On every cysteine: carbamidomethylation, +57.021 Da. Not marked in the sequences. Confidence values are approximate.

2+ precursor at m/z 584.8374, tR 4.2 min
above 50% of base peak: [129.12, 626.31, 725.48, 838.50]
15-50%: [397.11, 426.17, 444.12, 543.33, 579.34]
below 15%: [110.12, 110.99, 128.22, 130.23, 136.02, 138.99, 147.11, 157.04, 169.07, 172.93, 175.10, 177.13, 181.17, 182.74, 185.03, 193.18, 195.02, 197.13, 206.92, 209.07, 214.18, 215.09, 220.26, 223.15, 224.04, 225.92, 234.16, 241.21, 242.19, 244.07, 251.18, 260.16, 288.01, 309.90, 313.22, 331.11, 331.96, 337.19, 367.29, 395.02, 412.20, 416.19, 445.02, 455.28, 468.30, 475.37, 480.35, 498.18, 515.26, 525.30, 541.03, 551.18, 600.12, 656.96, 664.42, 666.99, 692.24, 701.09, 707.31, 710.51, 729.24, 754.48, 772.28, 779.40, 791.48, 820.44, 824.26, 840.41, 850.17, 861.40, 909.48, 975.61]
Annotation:
y1	147.11
y2	260.16
y3	397.11
y4	468.30
y6	626.31
y7	725.48
y8	838.50
b3	331.11
b4	444.12
b5	543.33
b8	772.28
b9	909.48
b9^2+	455.28
y1-H2O	129.12
y2-H2O	242.19
y7-H2O	707.31
y8-H2O	820.44
b2-H2O	185.03
b3-H2O	313.22
b4-H2O	426.17
b5-H2O	525.30
a2	175.10
a4	416.19
a5	515.26
immonium H	110.12
b4 isotope	445.02
Peptide: SDKLVGTAHLK (confidence 99%)
Modified residues: none
Molecular formula: C51H89N15O16
Calculated mass: 1167.6612 Da
Precursor mass error: -0.8 ppm
Explained intensity: 72%
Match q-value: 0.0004
Residues whose order the peaks leave open: S1-K3, G6-T7

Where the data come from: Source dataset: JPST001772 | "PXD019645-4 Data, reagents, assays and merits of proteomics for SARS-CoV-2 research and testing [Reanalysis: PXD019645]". Digested with trypsin. What were the spectra measured on? Orbitrap Fusion Lumos. The fragment scans are low resolution (about ±0.5 m/z).